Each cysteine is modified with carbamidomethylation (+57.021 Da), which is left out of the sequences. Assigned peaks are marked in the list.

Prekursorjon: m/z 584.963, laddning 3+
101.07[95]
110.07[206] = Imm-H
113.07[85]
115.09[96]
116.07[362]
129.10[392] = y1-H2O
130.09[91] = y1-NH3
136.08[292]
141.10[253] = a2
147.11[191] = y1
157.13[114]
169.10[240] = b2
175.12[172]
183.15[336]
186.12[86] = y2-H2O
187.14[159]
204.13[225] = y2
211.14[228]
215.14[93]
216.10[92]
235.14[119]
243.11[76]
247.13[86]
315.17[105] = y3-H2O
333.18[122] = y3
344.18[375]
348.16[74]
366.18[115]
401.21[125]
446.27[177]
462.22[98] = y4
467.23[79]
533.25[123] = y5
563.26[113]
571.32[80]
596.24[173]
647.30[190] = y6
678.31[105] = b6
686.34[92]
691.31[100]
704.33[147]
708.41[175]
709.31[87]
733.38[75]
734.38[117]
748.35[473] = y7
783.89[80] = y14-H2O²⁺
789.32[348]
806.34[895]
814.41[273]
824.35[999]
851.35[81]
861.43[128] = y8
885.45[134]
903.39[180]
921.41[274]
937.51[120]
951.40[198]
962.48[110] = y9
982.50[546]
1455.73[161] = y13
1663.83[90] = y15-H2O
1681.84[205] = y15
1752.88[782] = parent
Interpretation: APEHDKLTLTNAEEGK (confidence 99%)
Chemical formula: C74H121N21O28
Bond coverage: 13 of 15
Species: Trypanosoma brucei
Neutral mass: 1751.867 Da
Residues whose order the peaks leave open: H4-K6

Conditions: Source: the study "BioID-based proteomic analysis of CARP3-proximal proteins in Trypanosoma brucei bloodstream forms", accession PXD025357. The biological source of the sample is Trypanosoma brucei. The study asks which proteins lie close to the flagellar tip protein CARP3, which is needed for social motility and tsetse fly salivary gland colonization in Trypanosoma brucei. BioID streptavidin enrichment; short SDS-PAGE single band, reduction, alkylation, in-gel trypsin digest; nanoLC C18 108 min gradient on Q Exactive, positive mode, top-12 data-dependent HCD. The protease used was trypsin. Data were collected on Q Exactive. The software merged each recognised isotope cluster into one peak at charge 1.